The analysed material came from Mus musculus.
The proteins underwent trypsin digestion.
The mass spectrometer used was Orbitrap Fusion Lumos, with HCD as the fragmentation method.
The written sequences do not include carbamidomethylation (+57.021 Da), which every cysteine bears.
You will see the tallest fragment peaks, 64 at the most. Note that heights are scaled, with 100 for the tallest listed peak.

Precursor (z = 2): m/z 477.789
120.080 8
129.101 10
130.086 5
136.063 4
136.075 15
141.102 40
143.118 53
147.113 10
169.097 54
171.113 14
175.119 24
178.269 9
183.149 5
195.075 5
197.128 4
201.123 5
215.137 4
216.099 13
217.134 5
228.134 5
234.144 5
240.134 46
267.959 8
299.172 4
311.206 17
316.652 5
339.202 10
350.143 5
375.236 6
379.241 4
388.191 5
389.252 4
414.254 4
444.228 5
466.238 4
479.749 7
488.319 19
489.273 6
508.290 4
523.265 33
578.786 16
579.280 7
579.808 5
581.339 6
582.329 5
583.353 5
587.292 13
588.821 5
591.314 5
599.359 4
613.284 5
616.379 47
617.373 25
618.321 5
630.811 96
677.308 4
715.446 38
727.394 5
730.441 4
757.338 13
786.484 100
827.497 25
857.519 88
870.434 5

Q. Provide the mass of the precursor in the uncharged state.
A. The calculation (m/z − 1.00728) × 2 returns 953.563 Da.

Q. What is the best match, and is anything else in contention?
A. PAAVQLTVR - 99%

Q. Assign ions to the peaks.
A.
mz,ion
175.119,y1
375.236,y3
488.319,y4
616.379,y5
715.446,y6
786.484,y7
857.519,y8
169.097,b2
240.134,b3
339.202,b4
141.102,a2
311.206,a4
143.118,int(AV-CO)
171.113,int(AV)
197.128,int(LT-H2O)
201.123,int(TV)
215.137,int(LT)
228.134,int(VQ)
299.172,int(AVQ)

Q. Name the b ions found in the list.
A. b2, b3 and b4.